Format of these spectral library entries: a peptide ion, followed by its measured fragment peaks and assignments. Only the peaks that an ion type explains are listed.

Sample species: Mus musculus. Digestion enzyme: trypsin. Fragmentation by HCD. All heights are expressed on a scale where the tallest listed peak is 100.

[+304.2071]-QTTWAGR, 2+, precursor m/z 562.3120
158.092 51 y1-NH3
159.092 82 imm W
175.119 91 y1
215.114 36 y2-NH3
286.152 32 y3-NH3
433.273 44 b1
534.321 27 b2
553.308 40 parent-H2O++
553.801 22 parent-NH3++
635.369 100 b3
691.353 39 y6
821.448 60 b4
892.493 53 b5
949.509 41 b6
Match confidence: 99%

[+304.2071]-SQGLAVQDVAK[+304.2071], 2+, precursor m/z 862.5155
305.215 31 whole tag
392.247 37 b1
451.320 90 y1
520.306 27 b2
522.358 59 y2
577.327 34 b3
621.426 68 y3
662.415 22 a4
690.411 73 b4
736.453 41 y4
761.448 100 b5
847.484 14 y5-NH3
853.509 27 parent-H2O++
853.999 23 parent-NH3++
860.517 85 b6
864.511 61 y5
963.577 55 y6
988.575 38 b7
1034.616 45 y7
1103.602 99 b8
1202.670 49 b9
1204.722 26 y9
1273.710 42 b10
1332.791 11 y10
Match confidence: 99%

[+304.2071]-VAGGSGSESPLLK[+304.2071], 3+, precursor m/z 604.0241
305.214 17 whole tag
324.229 33 int. PLL
387.774 21 y4++
404.284 15 b1
451.321 100 y1
564.405 63 y2
676.397 14 b5
677.486 19 y3
774.542 49 y4
802.437 12 b7-H2O
949.490 19 b8
1018.513 17 b9-H2O
1036.524 32 b9
Match confidence: 99%

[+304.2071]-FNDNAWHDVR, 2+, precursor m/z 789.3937
159.092 5 imm W
175.119 27 y1
253.093 5 int. HD
257.161 4 y2-NH3
274.188 100 y2
389.215 4 y3
452.283 7 b1
509.248 4 y4-NH3
526.273 5 y4
652.804 7 b8++
681.354 18 b3
712.351 5 y5
780.880 17 parent-NH3++
783.391 6 y6
795.398 6 b4
866.435 13 b5
897.433 35 y7
1024.522 6 a6
1052.513 14 b6
1126.505 11 y9
1304.601 40 b8
Match confidence: 99%